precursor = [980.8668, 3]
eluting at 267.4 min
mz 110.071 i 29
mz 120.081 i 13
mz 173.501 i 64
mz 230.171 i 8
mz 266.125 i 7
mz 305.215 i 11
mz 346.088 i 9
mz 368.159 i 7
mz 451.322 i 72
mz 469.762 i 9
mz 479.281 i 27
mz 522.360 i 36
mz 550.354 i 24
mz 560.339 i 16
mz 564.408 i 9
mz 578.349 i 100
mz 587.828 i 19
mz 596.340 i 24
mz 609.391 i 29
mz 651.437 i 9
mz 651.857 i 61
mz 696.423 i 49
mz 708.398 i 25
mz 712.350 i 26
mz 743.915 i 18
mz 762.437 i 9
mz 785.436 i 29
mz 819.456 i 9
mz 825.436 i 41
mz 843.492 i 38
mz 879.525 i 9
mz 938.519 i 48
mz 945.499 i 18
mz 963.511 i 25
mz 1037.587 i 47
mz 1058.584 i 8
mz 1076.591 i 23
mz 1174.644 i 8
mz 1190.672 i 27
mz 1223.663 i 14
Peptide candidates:
1. (tmtpro)-EYDLIVHQLATYPDVNNSIK(tmtpro) | 90%
PTMs: a TMTpro tag on the N-terminus and a TMTpro tag on K20; Precursor error: -3.5 ppm; Matched intensity: 50%; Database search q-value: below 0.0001; Protein's organism: Mus musculus; Precursor neutral mass: 2939.579 Da
Ions assigned: 110.071 -> imm. H, 266.125 -> int. HQ, 305.215 -> tag ion, 451.322 -> y1, 564.408 -> y2, 587.828 -> b7(2+), 651.437 -> y3, 651.857 -> b8(2+), 708.398 -> b9(2+), 712.350 -> b3, 743.915 -> b10(2+), 785.436 -> b11-18(2+), 825.436 -> b4, 879.525 -> y5, 938.519 -> b5, 1037.587 -> b6, 1058.584 -> y16(2+), 1076.591 -> y7-17, 1174.644 -> b7, 1190.672 -> y8
Probable second peptide in the scan: (tmtpro)-SSVPSGGSLFGDDEDDDLFSSAK(tmtpro) (3+), giving 479.281 -> b2, 522.360 -> y2, 578.349 -> b3, 609.391 -> y3, 696.423 -> y4, 762.437 -> b5, 819.456 -> b6, 843.492 -> y5, 963.511 -> b8, 1223.663 -> b10

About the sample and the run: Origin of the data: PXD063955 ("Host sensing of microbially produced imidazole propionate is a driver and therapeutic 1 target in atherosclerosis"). The sample was taken from Mus musculus. The digestion used trypsin. MS instrument: Orbitrap Fusion | fragmentation: HCD.